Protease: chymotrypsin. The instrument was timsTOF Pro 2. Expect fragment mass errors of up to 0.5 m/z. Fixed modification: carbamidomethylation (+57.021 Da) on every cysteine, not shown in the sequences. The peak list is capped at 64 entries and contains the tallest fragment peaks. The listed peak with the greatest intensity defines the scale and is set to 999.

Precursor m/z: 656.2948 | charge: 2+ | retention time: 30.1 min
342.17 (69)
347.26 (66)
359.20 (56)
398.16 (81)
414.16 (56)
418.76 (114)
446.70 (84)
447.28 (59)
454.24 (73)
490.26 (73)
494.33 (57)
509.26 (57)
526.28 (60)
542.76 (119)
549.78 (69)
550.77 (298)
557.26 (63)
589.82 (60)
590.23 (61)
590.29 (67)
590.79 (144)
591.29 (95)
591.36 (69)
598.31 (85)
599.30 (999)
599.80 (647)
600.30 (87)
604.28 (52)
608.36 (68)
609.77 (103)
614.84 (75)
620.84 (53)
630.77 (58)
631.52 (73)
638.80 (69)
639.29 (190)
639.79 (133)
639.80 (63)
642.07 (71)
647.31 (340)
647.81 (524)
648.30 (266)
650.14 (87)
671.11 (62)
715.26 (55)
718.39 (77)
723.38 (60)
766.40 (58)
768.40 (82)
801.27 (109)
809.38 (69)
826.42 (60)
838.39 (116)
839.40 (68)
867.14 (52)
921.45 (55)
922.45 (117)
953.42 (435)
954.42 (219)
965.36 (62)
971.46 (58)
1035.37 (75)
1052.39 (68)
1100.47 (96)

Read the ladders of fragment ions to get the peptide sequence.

At charge 2+, a precursor m/z of 656.2948 gives a neutral mass of 1310.575 Da.

y ions, from the C-terminus, starting at water plus a proton (19.018):
y? 347.26: +328.24 = an unassigned stretch
y? 494.33: +147.07 = F
y? 608.36: +114.03 = N
y? 723.38: +115.02 = D
y? 838.39: +115.01 = D
y? 953.42: +115.03 = D
y? 1100.47: +147.05 = F
Subtracting the last y ion from MH+: 211.11 = a gap that fits N + P (order open)

The b series is read from the N-terminus and starts from a proton (1.007):
b? 359.20: +358.19 = an unassigned stretch
b? 965.36: +606.16 = an unassigned stretch
b? 1052.39: +87.03 = S
From: last b ion; to: whole peptide (MH+ - H2O); difference: 241.18 = a gap that fits K/Q + L/I (order open)

Sequence with mass gaps: [211.11]FDDDNFS[241.18].

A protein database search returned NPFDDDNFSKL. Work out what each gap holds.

The gap of 211.11 is NP, calculated 211.096.
The gap of 241.18 is KL, calculated 241.179.
The whole peptide comes to 1310.578 Da, against 1310.575 measured.

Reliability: 0.99
Ion assignments: 347.26 [y3], 494.33 [y4], 608.36 [y5], 723.38 [y6], 838.39 [y7], 953.42 [y8], 1100.47 [y9], 550.77 [y9++], 599.30 [y10++], 359.20 [b3], 965.36 [b8], 1052.39 [b9], 591.36 [y5-NH3], 342.17 [b3-NH3], 801.27 [b7-NH3], 1035.37 [b9-NH3], 647.31 [prec-H2O++], 839.40 [y7 M+1], 954.42 [y8 M+1]